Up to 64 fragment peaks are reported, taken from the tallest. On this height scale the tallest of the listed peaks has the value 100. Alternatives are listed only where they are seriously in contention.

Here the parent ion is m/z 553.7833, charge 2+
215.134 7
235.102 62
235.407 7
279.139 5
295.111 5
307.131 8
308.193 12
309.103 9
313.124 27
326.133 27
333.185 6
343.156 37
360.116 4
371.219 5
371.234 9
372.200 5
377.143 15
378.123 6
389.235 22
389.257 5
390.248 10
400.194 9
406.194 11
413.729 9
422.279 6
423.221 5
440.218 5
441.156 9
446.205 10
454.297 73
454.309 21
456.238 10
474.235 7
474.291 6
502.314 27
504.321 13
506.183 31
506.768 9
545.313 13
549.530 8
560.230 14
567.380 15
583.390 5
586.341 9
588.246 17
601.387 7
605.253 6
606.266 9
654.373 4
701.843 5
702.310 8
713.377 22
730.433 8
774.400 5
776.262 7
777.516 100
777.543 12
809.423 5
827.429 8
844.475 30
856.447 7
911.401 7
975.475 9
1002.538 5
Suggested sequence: DFNEVIKEI
Reliability: very high
Also possible: -
Mass error: -12.2 ppm
Matched intensity: 29%
Bond coverage: 6 of 8
Specificity: one end was not made by the enzyme
Fragment matches: 389.235 is y3; 502.314 is y4; 601.387 is y5; 730.433 is y6; 844.475 is y7; 377.143 is b3; 506.183 is b4; 605.253 is b5; 975.475 is b8; 371.234 is y3-H2O; 583.390 is y5-H2O; 827.429 is y7-NH3; 413.729 is y7-H2O++; 360.116 is b3-NH3; 235.102 is a2; 456.238 is internal-NEVI

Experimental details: Digestion: trypsin.